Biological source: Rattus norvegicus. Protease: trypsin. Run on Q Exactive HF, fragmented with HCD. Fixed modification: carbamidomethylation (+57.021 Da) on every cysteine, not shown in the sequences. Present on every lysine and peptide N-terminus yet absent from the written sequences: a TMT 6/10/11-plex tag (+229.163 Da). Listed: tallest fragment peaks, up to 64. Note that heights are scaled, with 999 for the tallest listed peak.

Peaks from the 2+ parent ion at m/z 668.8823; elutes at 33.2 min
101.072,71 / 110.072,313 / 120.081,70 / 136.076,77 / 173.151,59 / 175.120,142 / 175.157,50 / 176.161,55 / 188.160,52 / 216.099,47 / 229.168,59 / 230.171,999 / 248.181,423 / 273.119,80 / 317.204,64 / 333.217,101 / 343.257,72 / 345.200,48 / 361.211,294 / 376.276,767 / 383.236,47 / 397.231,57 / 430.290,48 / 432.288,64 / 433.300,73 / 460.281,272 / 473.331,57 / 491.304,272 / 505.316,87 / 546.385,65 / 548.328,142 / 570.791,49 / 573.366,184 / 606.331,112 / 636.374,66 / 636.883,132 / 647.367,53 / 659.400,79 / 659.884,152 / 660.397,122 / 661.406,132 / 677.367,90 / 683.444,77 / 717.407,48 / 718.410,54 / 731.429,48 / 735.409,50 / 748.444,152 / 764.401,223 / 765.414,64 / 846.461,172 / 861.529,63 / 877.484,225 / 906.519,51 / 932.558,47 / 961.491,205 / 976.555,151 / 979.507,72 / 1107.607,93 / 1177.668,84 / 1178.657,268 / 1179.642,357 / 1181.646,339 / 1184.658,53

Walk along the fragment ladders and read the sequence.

The precursor is at m/z 668.8823, its charge is 2+, and its neutral mass is 1335.750 Da.

In the y series, reading runs from the C-terminus and begins at water plus a proton (19.018):
y1 376.276: +357.258 = K(+229.16)
y2 491.304: +115.028 = D
y3 606.331: +115.027 = D
y4 677.367: +71.036 = A
y5 764.401: +87.034 = S
y6 877.484: +113.083 = L/I
y7 976.555: +99.071 = V
Step from the final y ion to the whole peptide (MH+): 360.20 = M with the terminal +229.16

b-ion series, N-terminus onward, starting at 1.007 (a proton):
b1 361.211: +360.204 = M with the terminal +229.16
b2 460.281: +99.070 = V
b3 573.366: +113.085 = L/I
b4 660.397: +87.031 = S
b5 731.429: +71.032 = A
b6 846.461: +115.032 = D
b7 961.491: +115.030 = D
What is left from the last b ion to MH+ less water: 357.26 = K(+229.16)

The matched peptide is MVLSADDK, calculated mass 1335.747 Da. The steps do not tell L from I, so the letters chosen there are not shown by the ladders.

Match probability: 0.99
Fragment ions:
230.17: whole tag
333.22: a1
361.21: b1
376.28: y1
432.29: a2
460.28: b2
491.30: y2
573.37: b3
606.33: y3
659.88: parent-18(2+)
660.40: b4
677.37: y4
731.43: b5
764.40: y5
846.46: b6
877.48: y6
961.49: b7
976.56: y7